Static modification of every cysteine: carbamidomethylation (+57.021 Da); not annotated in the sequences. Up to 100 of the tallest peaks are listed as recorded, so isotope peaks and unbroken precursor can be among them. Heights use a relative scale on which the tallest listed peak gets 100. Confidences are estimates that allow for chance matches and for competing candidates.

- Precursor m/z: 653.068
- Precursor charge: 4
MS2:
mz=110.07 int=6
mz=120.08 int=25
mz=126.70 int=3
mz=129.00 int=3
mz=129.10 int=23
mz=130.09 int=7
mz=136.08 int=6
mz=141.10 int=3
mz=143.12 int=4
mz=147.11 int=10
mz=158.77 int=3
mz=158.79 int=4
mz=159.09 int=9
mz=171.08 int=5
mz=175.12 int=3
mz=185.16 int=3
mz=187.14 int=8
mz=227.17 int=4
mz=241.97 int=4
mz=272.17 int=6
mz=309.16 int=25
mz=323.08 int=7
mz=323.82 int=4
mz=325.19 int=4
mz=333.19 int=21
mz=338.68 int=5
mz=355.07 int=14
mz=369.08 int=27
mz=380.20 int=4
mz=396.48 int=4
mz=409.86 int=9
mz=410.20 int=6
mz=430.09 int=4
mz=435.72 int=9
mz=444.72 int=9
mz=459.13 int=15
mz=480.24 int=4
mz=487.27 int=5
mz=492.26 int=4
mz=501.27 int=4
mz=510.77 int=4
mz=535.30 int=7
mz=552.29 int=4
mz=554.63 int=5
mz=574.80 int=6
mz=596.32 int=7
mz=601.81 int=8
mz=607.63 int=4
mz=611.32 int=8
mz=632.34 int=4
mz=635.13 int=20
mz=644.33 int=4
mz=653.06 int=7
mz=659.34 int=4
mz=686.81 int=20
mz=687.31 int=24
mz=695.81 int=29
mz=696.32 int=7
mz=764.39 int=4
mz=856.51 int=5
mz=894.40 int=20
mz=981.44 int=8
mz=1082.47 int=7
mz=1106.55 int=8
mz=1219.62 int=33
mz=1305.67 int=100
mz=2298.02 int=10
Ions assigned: b10 at 1219.62, y12++ at 695.81, immonium F at 120.08, int(PPN) at 309.16, y12-NH3++ at 687.31, y1-H2O at 129.10, y2 at 333.19, y7 at 894.40, y12-H2O++ at 686.81, y1 at 147.11, immonium W at 159.09, b7-H2O++ at 435.72, b7++ at 444.72, y8 at 981.44, y1-NH3 at 130.09, immonium H at 110.07, int(PPNT) at 410.20, b9++ at 574.80, b8++ at 501.27, b13++ at 764.39, y5 at 632.34, b8-H2O++ at 492.26
Top candidate: HKFM(+15.99)VQTIFAPPNTSDM(+15.99)EAVWK
Probability correct: 0.99
Formula: C118H177N29O34S2 | Monoisotopic mass: 2608.2454 Da | Neutral mass: 2608.243 Da | Stretches of unproven order: H1-T7, P11-N13, D16-M17, E18-V20

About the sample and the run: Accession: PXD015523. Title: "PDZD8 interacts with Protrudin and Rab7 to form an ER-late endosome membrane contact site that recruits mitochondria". The sample was taken from Homo sapiens. Experimental condition: strain: HCT116; material: cells; treatment: DSP crosslinking; extract: immunoprecipitation, on-bead tryptic digest. Digestion was done with trypsin. Mass spectrometer used: Q Exactive Plus. Where isotope peaks gave a fragment's charge, it was converted to its singly charged m/z.